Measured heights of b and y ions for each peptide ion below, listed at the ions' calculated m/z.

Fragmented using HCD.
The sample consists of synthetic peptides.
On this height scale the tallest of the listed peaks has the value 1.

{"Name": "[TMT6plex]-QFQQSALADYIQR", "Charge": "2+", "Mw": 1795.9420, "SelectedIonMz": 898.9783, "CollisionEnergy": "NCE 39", "mz": [175.119,303.178,358.229,383.198,416.262,505.297,579.325,633.356,694.352,761.414,765.389,848.446,878.473,919.484,949.510,1032.568,1036.542,1103.605,1164.601,1218.632,1292.659,1439.728,1622.838], "intensity": [0.490,0.120,0.750,0.030,0.060,0.290,1.000,0.260,0.080,0.150,0.060,0.120,0.040,0.190,0.050,0.060,0.080,0.030,0.040,0.130,0.030,0.060,0.020], "label": ["y1","y2","b1","y6²⁺","y3","b2","y4","b3","y5","b4","y6","b5","y7","b6","y8","b7","y9","b8","y10","b9","y11","y12","b12"]}

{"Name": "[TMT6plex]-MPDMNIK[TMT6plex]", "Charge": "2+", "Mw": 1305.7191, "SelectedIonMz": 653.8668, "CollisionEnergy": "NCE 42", "mz": [361.211,376.276,458.263,473.765,489.360,573.290,603.403,704.331,734.443,818.374,849.470,931.458,946.523], "intensity": [1.000,0.860,0.030,0.010,0.300,0.490,0.240,0.090,0.330,0.180,0.100,0.040,0.320], "label": ["b1","y1","b2","y6²⁺","y2","b3","y3","b4","y4","b5","y5","b6","y6"]}

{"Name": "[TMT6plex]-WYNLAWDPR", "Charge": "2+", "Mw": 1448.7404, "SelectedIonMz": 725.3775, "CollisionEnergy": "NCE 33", "mz": [175.119,272.172,416.250,579.313,693.356,806.440,877.477,1178.583], "intensity": [0.050,1.000,0.030,0.020,0.020,0.030,0.030,0.170], "label": ["y1","y2","b1","b2","b3","b4","b5","b7"]}

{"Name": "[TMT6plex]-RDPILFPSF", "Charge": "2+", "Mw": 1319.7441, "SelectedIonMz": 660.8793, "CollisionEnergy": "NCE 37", "mz": [166.086,253.118,350.171,356.221,386.271,412.763,486.297,497.239,501.298,534.824,578.340,711.435,824.519,971.588], "intensity": [0.240,0.380,1.000,0.320,0.150,0.610,0.610,0.190,0.480,0.250,0.180,0.360,0.830,0.790], "label": ["y1","y2","y3","b4²⁺","b1","b5²⁺","b6²⁺","y4","b2","b7²⁺","b8²⁺","b4","b5","b6"]}

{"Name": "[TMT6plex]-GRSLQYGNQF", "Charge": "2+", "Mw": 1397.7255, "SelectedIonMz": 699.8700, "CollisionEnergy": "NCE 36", "mz": [166.086,287.192,294.145,386.237,408.188,443.293,467.769,496.280,530.325,553.301,617.331,628.273,643.409,756.331,771.467,934.531,991.552,1105.595,1112.548,1233.654], "intensity": [0.140,0.030,0.090,0.310,0.030,0.100,0.150,0.320,0.060,1.000,0.600,0.030,0.170,0.010,0.270,0.100,0.210,0.370,0.010,0.020], "label": ["y1","b1","y2","b5²⁺","y3","b2","b6²⁺","b7²⁺","b3","b8²⁺","b9²⁺","y5","b4","y6","b5","b6","b7","b8","y9","b9"]}

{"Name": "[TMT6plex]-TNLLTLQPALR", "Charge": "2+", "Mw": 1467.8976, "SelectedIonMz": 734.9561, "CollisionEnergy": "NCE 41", "mz": [175.119,288.203,331.218,359.240,445.261,456.293,558.345,584.352,671.429,697.436,772.477,798.483,885.561,911.567,1013.619,1024.651,1138.694,1181.709], "intensity": [1.000,0.100,0.370,0.040,0.840,0.530,0.900,0.120,0.750,0.190,0.810,0.310,0.250,0.270,0.210,0.160,0.200,0.020], "label": ["y1","y2","b1","y3","b2","y4","b3","y5","b4","y6","b5","y7","b6","y8","b7","y9","y10","b9"]}

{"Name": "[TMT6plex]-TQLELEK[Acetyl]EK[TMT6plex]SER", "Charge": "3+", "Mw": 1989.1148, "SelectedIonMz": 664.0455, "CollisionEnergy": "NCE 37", "mz": [175.119,304.162,331.218,374.729,391.194,439.251,459.276,524.303,572.361,588.825,645.367,701.403,709.888,748.451,800.472,814.487,830.459,877.494,908.509,943.530,1047.600], "intensity": [1.000,0.080,0.340,0.350,0.140,0.050,0.460,0.310,0.350,0.060,0.220,0.780,0.070,0.090,0.050,0.200,0.090,0.070,0.230,0.230,0.040], "label": ["y1","y2","b1","y4²⁺","y3","y5²⁺","b2","y6²⁺","b3","y7²⁺","y8²⁺","b4","y9²⁺","y4","b9²⁺","b5","y11²⁺","y5","b11²⁺","b6","y6"]}

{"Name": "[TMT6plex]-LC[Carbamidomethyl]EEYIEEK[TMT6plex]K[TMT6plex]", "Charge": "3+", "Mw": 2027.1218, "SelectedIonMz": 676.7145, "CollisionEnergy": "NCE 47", "mz": [343.254,367.270,376.276,431.792,496.313,503.285,552.855,632.328,634.387,698.908,733.534,761.370,843.445,862.576,924.433,991.619,1037.517,1104.703,1166.560,1267.766,1295.603], "intensity": [1.000,0.180,0.900,0.100,0.060,0.460,0.060,0.510,0.090,0.030,0.110,0.890,0.030,0.080,0.480,0.120,0.130,0.060,0.100,0.020,0.040], "label": ["b1","y2²⁺","y1","y3²⁺","y4²⁺","b2","y5²⁺","b3","y6²⁺","y7²⁺","y2","b4","y9²⁺","y3","b5","y4","b6","y5","b7","y6","b8"]}

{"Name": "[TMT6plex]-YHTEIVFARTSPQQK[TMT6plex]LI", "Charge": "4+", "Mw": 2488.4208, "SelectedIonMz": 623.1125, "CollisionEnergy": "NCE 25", "mz": [380.695,437.237,486.771,685.919,749.088,759.454,808.988,865.530], "intensity": [0.750,0.750,0.500,0.250,0.250,1.000,0.750,0.250], "label": ["b4²⁺","b5²⁺","b6²⁺","y10²⁺","b15³⁺","y11²⁺","y12²⁺","y13²⁺"]}

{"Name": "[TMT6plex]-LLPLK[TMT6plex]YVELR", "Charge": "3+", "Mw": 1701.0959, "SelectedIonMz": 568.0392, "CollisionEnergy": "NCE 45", "mz": [175.119,288.203,343.254,417.246,456.338,512.370,516.314,518.821,553.391,593.902,623.890,643.436,666.475,679.377,680.432,707.957,1036.635,1149.719,1246.772,1359.856], "intensity": [0.820,0.930,1.000,0.070,0.760,0.580,0.070,0.020,0.050,0.220,0.270,0.100,0.100,0.130,0.090,0.050,0.030,0.030,0.190,0.020], "label": ["y1","y2","b1","y3","b2","b5²⁺","y4","y6²⁺","b3","b6²⁺","y8²⁺","b7²⁺","b4","y5","y9²⁺","b8²⁺","y6","y7","y8","y9"]}

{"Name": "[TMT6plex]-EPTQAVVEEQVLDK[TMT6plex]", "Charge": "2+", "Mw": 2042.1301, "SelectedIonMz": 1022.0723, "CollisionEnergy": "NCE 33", "mz": [359.213,376.276,456.266,491.303,557.313,604.387,685.372,703.455,756.409,831.514,842.970,855.477,954.546,960.556,1083.588,1089.599,1188.667,1212.631,1287.736,1340.690,1358.773,1439.758,1486.831,1552.842,1667.869,1684.932], "intensity": [0.980,1.000,0.050,0.240,0.080,0.270,0.180,0.130,0.250,0.120,0.070,0.270,0.160,0.130,0.080,0.170,0.180,0.060,0.090,0.060,0.070,0.040,0.020,0.020,0.070,0.110], "label": ["b1","y1","b2","y2","b3","y3","b4","y4","b5","y5","y13²⁺","b6","b7","y6","b8","y7","y8","b9","y9","b10","y10","b11","y11","b12","b13","y13"]}

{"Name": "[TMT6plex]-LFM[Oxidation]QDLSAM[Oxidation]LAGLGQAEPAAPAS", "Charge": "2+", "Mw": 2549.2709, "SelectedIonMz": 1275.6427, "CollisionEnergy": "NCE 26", "mz": [274.140,345.177,513.267,642.309,880.444,898.427,993.528,1068.532,1080.560,1151.597,1298.632,1411.716,1482.753,1652.859], "intensity": [0.750,0.250,1.000,0.080,0.070,0.080,0.130,0.070,0.060,0.040,0.070,0.120,0.180,0.090], "label": ["y3","y4","y6","y7","b5","y10","b6","y12","b7","b8","b9","b10","b11","b13"]}